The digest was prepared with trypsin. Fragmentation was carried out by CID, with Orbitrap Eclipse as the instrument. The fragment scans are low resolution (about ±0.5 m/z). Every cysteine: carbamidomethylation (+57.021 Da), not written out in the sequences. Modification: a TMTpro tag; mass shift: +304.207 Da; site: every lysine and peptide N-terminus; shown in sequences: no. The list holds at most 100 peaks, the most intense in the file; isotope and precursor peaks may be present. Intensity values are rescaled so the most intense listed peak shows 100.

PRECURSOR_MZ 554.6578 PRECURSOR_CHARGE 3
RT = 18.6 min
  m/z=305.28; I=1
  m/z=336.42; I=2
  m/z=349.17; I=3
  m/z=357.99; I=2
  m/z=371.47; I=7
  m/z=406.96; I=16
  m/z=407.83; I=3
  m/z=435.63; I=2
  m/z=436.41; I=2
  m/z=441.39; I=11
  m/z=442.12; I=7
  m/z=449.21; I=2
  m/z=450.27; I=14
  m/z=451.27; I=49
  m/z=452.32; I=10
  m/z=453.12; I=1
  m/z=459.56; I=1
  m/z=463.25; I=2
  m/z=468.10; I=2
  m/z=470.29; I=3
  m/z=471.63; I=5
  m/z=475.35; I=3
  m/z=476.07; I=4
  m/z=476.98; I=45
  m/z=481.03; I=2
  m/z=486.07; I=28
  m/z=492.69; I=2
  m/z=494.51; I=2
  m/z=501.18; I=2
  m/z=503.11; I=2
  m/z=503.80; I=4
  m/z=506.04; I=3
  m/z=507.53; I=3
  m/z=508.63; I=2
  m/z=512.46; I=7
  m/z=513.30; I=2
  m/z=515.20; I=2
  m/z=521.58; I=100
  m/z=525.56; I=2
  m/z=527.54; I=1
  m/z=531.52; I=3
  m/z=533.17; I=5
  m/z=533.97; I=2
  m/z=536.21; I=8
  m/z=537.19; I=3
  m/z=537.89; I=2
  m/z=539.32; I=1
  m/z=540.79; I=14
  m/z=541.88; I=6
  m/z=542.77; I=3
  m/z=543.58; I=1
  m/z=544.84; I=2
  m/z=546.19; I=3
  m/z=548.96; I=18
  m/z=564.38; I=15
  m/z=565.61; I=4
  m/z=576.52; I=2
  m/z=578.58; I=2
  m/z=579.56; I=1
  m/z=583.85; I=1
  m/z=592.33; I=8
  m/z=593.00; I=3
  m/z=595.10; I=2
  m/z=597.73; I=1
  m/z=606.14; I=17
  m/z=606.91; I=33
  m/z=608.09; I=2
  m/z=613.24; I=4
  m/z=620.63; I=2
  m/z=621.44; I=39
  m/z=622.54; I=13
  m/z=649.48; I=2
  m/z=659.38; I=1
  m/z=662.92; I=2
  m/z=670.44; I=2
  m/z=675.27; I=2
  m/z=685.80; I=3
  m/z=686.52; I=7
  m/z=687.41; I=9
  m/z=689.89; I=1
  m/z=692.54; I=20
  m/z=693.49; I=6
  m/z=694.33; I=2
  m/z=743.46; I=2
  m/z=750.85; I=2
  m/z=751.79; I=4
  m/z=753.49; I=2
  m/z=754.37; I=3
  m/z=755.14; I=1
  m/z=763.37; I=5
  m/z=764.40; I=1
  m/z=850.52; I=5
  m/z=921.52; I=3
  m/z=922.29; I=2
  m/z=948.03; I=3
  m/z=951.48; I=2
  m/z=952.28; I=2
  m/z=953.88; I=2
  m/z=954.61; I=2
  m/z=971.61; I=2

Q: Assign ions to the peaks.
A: b6²⁺ = 406.96, b7-H2O²⁺ = 441.39, b7²⁺ = 450.27, y1 = 451.27, y1 13C = 452.32, b8-H2O²⁺ = 476.98, b8²⁺ = 486.07, b9²⁺ = 521.58, b10-H2O²⁺ = 540.79, parent-H2O³⁺ = 548.96, y2 = 564.38, b11²⁺ = 606.14, b3 = 613.24, y3 = 621.44, y4 = 692.54, y4 13C = 693.49, y5 = 763.37, y5 13C = 764.40, y6 = 850.52, y7 = 921.52

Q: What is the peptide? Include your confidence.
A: NGHGAASAAGLK (0.99)

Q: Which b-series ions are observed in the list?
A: b3, b6, b7, b8, b9 and b11.

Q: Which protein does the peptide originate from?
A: Ethanolamine-phosphate cytidylyltransferase (Pcyt2, Q922E4), residues 4 to 15 (not unique: other genes encoding it, 1).

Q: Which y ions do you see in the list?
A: y1, y2, y3, y4, y5, y6 and y7.